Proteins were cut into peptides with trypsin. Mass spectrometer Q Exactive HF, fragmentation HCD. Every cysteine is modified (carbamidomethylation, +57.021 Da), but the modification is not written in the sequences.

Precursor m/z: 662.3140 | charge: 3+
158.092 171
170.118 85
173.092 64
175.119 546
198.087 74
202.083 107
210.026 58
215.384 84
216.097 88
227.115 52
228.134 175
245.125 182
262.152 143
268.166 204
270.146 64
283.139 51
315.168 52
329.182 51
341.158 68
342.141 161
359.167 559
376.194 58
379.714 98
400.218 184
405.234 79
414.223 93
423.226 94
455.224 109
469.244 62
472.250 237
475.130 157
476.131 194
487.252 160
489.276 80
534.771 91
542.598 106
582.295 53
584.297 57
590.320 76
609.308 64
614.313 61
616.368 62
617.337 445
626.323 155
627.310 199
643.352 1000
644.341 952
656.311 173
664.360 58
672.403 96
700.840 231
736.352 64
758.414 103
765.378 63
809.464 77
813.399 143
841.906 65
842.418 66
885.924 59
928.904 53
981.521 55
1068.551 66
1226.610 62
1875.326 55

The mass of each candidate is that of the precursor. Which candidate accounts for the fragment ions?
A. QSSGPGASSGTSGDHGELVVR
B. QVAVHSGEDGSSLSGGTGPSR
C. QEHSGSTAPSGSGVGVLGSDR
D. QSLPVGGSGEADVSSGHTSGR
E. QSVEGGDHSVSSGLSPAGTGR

Final answer: A, QSSGPGASSGTSGDHGELVVR. Matched fragment ions of the b and y series: 12 for A, 3 for B, 2 for C, 3 for D and 5 for E.

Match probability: 99%
Interpreted peaks: 175.119 (y(1)) | 672.403 (y(6)) | 809.464 (y(7)) | 405.234 (y(7)++) | 1068.551 (y(10)) | 534.771 (y(10)++) | 1226.610 (y(12)) | 700.840 (y(14)++) | 736.352 (y(15)++) | 813.399 (y(17)++) | 841.906 (y(18)++) | 216.097 (b(2)) | 158.092 (y(1)-NH3) | 198.087 (b(2)-H2O) | 342.141 (b(4)-H2O) | 656.311 (parent-H2O+++) | 283.139 (int. GPGA)